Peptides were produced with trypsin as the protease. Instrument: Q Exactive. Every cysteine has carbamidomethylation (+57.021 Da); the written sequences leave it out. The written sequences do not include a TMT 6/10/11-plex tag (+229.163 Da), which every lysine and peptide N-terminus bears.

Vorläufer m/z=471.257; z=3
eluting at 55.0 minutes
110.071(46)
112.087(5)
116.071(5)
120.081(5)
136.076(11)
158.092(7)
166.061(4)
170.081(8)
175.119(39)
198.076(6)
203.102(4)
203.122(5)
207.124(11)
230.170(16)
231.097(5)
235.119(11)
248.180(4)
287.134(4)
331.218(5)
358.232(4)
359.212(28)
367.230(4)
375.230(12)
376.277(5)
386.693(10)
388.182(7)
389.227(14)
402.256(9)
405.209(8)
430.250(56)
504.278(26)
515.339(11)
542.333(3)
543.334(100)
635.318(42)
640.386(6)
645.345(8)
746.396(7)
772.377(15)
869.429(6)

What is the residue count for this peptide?
The peptide has 10 residues.

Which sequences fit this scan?
- EALPHMVTER: 99%

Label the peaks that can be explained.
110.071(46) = immonium H
112.087(5) = immonium R-NH3
116.071(5) = ?
120.081(5) = ?
136.076(11) = ?
158.092(7) = y1-NH3
166.061(4) = ?
170.081(8) = ?
175.119(39) = y1
198.076(6) = ?
203.102(4) = int. TE-CO
203.122(5) = ?
207.124(11) = int. PH-CO
230.170(16) = intact tag
231.097(5) = int. TE
235.119(11) = int. PH
248.180(4) = ?
287.134(4) = y2-NH3
331.218(5) = a1
358.232(4) = ?
359.212(28) = b1
367.230(4) = ?
375.230(12) = ?
376.277(5) = ?
386.693(10) = y6++
388.182(7) = y3-NH3
389.227(14) = b5++
402.256(9) = a2
405.209(8) = y3
430.250(56) = b2
504.278(26) = y4
515.339(11) = a3
542.333(3) = ?
543.334(100) = b3
635.318(42) = y5
640.386(6) = b4
645.345(8) = ?
746.396(7) = ?
772.377(15) = y6
869.429(6) = y7

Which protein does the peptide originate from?
Ig-like domain-containing protein (G5E5T5), residues 473 to 482 (shared; other genes: 3).

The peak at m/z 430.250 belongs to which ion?
Assignment for m/z 430.250: b2, i.e. the first 2 residues (EA), charge 1+.

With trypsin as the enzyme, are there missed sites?
The peptide contains none.

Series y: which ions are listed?
y1, y3, y4, y5, y6 and y7.